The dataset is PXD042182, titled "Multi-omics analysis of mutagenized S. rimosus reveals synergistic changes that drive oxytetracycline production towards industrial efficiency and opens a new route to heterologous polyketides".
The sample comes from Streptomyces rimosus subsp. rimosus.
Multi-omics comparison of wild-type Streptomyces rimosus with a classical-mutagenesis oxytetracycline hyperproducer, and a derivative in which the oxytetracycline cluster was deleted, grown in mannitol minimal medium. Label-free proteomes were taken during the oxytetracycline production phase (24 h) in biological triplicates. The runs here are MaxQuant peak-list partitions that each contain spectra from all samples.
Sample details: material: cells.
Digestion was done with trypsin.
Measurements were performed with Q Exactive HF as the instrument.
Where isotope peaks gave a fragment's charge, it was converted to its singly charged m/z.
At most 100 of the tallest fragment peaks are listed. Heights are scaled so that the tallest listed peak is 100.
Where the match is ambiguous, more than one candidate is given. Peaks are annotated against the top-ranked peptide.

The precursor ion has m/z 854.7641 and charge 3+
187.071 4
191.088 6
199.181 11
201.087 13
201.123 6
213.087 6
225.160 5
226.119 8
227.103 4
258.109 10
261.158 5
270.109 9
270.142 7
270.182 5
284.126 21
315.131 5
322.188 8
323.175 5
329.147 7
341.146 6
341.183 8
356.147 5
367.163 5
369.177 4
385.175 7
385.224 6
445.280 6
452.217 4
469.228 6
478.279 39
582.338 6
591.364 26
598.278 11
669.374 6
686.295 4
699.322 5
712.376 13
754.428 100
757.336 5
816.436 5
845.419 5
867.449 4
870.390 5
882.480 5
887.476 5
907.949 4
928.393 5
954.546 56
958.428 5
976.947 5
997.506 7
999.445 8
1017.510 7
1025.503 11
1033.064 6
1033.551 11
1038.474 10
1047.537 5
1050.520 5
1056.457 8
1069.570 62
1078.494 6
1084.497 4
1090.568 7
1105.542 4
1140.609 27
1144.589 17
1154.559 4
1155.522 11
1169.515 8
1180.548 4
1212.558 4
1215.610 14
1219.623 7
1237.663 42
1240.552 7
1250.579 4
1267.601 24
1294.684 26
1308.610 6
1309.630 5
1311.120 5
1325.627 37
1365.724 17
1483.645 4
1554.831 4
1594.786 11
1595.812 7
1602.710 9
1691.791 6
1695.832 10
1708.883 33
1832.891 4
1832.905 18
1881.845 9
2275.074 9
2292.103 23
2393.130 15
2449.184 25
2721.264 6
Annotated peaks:
mz,ion
322.188,y(2)+ +FR
478.279,y(4)+ +GV
591.364,y(5)+ +L
754.428,y(6)+ +Y
954.546,y(8)+ +TV
1069.570,y(9)+ +D
1140.609,y(10)+ +A
1237.663,y(11)+ +P
1294.684,y(12)+ +G
1365.724,y(13)+ +A
1594.786,y(16)+ +GGD
1695.832,y(17)+ +T
1832.891,y(18)+ +H
2449.184,y(25)+
270.182,b(3)+ +IGV
867.449,b(9)+
1325.627,b(15)+
907.949,y(18)-H2O++
712.376,b(8)-H2O+
1180.548,b(13)-NH3+
1308.610,b(15)-NH3+
1691.791,b(19)-H2O+
187.071,int(DA)
201.123,int(TV)
226.119,int(AGP)
284.126,int(PAD)
341.146,int(DAGP)
385.175,int(PADT)
Peptide call: IGVGNAAFHTGGDAGPADTVYLGVFR
Conf.: 99%
Mods: none | Mass error: +1.6 ppm | Matched intensity: 51% | Cleavages seen: 15 of 25 | Residues the ladder does not order: G2-V3, G4-F8, G11-D13, T19-V20, G23-V24, F25-R26